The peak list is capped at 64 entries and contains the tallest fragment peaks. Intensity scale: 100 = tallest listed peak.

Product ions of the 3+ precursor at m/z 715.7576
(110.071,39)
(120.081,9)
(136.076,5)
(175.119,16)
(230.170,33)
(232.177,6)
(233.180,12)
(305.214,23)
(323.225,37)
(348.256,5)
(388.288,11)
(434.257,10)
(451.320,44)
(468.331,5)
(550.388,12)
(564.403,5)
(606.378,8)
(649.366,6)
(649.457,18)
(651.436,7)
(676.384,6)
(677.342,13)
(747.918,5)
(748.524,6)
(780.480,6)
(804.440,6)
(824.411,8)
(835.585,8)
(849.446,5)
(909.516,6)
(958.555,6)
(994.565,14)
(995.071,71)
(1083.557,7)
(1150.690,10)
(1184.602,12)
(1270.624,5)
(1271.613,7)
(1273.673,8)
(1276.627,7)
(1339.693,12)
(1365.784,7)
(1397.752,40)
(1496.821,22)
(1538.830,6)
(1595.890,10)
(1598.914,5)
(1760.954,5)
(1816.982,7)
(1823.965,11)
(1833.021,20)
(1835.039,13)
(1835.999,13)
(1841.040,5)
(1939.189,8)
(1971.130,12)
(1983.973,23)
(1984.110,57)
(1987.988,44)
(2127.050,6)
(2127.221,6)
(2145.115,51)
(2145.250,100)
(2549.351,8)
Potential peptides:
1) (+304.21)-ELEQK(+304.21)EESIK(+304.21) (90%)
Modifications: a TMTpro tag on the N-terminus, a TMTpro tag on K5 and a TMTpro tag on K10 | Theoretical neutral mass: 2144.2510 Da | Precursor mass error: -0.0 ppm | Measured neutral mass: 2144.251 Da | Residues the ladder does not order: none
Peak labels:
(110.071,39) (?)
(120.081,9) (?)
(136.076,5) (?)
(175.119,16) (?)
(230.170,33) (?)
(232.177,6) (?)
(233.180,12) (?)
(305.214,23) (cleaved tag)
(323.225,37) (?)
(348.256,5) (?)
(388.288,11) (?)
(434.257,10) (b(1))
(451.320,44) (y(1))
(468.331,5) (?)
(550.388,12) (?)
(564.403,5) (y(2))
(606.378,8) (?)
(649.366,6) (?)
(649.457,18) (?)
(651.436,7) (y(3))
(676.384,6) (b(3))
(677.342,13) (?)
(747.918,5) (b(7)++)
(748.524,6) (?)
(780.480,6) (y(4))
(804.440,6) (b(4))
(824.411,8) (?)
(835.585,8) (?)
(849.446,5) (?)
(909.516,6) (y(5))
(958.555,6) (?)
(994.565,14) (?)
(995.071,71) (?)
(1083.557,7) (?)
(1150.690,10) (?)
(1184.602,12) (?)
(1270.624,5) (?)
(1271.613,7) (?)
(1273.673,8) (?)
(1276.627,7) (?)
(1339.693,12) (?)
(1365.784,7) (b(6))
(1397.752,40) (?)
(1496.821,22) (?)
(1538.830,6) (?)
(1595.890,10) (?)
(1598.914,5) (y(8))
(1760.954,5) (?)
(1816.982,7) (?)
(1823.965,11) (?)
(1833.021,20) (?)
(1835.039,13) (?)
(1835.999,13) (?)
(1841.040,5) (?)
(1939.189,8) (?)
(1971.130,12) (?)
(1983.973,23) (?)
(1984.110,57) (?)
(1987.988,44) (?)
(2127.050,6) (?)
(2127.221,6) (?)
(2145.115,51) (?)
(2145.250,100) (parent)
(2549.351,8) (?)

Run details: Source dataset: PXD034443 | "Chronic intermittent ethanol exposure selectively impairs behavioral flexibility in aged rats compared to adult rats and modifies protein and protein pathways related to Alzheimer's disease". Sample origin: Rattus norvegicus. Experimental condition: material: hippocampus; time: young adult (8 weeks old at start); tmt mix: ethanol gavage and water gavage rats; fraction: 20. Protein digestion was performed with trypsin. The instrument in this experiment was Q Exactive HF.